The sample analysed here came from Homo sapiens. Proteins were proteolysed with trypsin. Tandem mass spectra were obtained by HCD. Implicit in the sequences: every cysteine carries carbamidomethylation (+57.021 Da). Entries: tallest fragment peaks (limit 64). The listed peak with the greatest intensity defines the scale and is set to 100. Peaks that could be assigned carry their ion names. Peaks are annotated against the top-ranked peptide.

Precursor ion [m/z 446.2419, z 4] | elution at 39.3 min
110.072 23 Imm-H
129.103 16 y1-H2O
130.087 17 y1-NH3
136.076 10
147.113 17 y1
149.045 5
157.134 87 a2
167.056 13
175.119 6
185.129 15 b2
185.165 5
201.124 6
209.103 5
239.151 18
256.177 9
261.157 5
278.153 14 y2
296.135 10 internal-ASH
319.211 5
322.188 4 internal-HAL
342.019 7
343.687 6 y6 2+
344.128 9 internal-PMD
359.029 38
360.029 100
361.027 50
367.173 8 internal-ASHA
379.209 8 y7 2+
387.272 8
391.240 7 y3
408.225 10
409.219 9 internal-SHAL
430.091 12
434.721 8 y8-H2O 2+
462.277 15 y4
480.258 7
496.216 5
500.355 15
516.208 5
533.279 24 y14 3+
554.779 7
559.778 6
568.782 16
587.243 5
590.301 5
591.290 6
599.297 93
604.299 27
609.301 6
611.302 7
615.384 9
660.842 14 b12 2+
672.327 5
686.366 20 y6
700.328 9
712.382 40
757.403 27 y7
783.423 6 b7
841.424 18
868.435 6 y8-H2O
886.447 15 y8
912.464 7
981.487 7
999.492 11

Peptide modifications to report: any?
Yes, it is modified: deamidation on Q9.

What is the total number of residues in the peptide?
It has 16 residues.

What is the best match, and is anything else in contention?
AIVRPMDIQ(+0.98)ASHALMK (almost certain, 99%)

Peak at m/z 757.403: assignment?
Ion: y7. m/z: 757.403. Corresponds to the last 7 residues (ASHALMK), charge 1+.

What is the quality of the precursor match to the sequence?
The deviation from the calculated m/z of 446.2405 is +3.2 ppm.

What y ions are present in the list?
y1, y2, y3, y4, y6, y7, y8 and y14.